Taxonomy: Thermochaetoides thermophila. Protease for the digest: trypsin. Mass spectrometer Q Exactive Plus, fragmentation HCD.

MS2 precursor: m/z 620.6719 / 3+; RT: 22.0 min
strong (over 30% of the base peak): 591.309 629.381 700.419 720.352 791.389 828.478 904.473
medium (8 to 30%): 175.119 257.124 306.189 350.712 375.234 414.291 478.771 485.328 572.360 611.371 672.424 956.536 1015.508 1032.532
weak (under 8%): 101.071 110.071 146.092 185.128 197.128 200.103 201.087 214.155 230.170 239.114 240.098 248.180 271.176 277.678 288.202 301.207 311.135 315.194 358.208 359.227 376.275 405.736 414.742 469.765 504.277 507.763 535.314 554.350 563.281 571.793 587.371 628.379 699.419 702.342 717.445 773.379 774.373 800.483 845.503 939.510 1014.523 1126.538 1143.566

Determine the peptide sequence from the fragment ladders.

The precursor ion at m/z 620.6719 carries charge 3+, so its neutral mass is 1858.994 Da.

The y series is read from the C-terminus and starts from water plus a proton (19.018):
y1 175.119: +156.101 = R
y2 288.202: +113.083 = L/I
y3 375.234: +87.032 = S
y4 504.277: +129.043 = E
y5 591.309: +87.032 = S
y6 720.352: +129.043 = E
y7 791.389: +71.037 = A
y8 904.473: +113.084 = L/I
y9 1032.532: +128.059 = Q
Remainder from the last y ion to MH+: 827.47 = a stretch of undetermined residues

Reading from the N-terminal end, the b series starts at a proton (1.007):
b1 301.207: +300.200 = A with the terminal +229.16
b2 414.291: +113.084 = L/I
b3 485.328: +71.037 = A
b4 572.360: +87.032 = S
b5 629.381: +57.021 = G
b6 700.419: +71.038 = A
b7 828.478: +128.059 = Q
b8 956.536: +128.058 = Q

The peptide (tmt)-ALASGAQQLAESESIR is the match, with a theoretical mass of 1858.995 Da. These steps cannot tell L from I.

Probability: 99%
Assigned peaks: 175.119 [y1], 288.202 [y2], 375.234 [y3], 504.277 [y4], 591.309 [y5], 720.352 [y6], 791.389 [y7], 904.473 [y8], 1032.532 [y9], 301.207 [b1], 414.291 [b2], 485.328 [b3], 572.360 [b4], 629.381 [b5], 700.419 [b6], 828.478 [b7], 956.536 [b8], 271.176 [y2-NH3], 358.208 [y3-NH3], 702.342 [y6-H2O], 773.379 [y7-H2O], 1014.523 [y9-H2O], 1015.508 [y9-NH3], 507.763 [y9-H2O(2+)], 1143.566 [y10-NH3], 571.793 [y10-H2O(2+)], 554.350 [b4-H2O], 611.371 [b5-H2O], 939.510 [b8-NH3], 672.424 [a6], 800.483 [a7], 185.128 [internal LA], 200.103 [internal AQ], 201.087 [internal AE], 257.124 [internal QQ], 101.071 [imm Q], 230.170 [tag ion]